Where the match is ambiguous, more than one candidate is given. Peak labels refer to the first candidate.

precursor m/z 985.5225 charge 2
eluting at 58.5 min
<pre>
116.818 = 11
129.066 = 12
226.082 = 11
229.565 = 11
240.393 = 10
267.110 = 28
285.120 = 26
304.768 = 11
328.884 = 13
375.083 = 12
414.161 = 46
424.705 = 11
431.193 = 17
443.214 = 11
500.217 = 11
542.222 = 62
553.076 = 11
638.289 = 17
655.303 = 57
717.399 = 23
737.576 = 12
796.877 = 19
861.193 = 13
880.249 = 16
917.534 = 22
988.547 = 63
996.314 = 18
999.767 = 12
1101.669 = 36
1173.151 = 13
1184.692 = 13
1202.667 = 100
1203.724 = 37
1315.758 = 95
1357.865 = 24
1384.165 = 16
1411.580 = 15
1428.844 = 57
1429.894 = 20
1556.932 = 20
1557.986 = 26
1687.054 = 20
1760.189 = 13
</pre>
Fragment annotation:
717.399  y6+
988.547  y9+
1202.667  y11+
1315.758  y12+
1428.844  y13+
285.120  b2+
414.161  b3+
542.222  b4+
655.303  b5+
267.110  b2-H2O+
638.289  b5-NH3+
129.066  a1+
Candidate: [+42.0106]-NQEQLLTLASILREDGK [90%]
Mods: acetylation on the N-terminus; Elemental formula: C84H144N24O30; Calculated mass: 1969.0480 Da; Bonds covered: 7 of 16; Observed mass: 1969.030 Da; Residues whose order the peaks leave open: N1-Q2, T7-L8, A9-I11, L12-K17

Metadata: The sample originates from Homo sapiens. Cleaved with trypsin. Note that fragmentation was by HCD.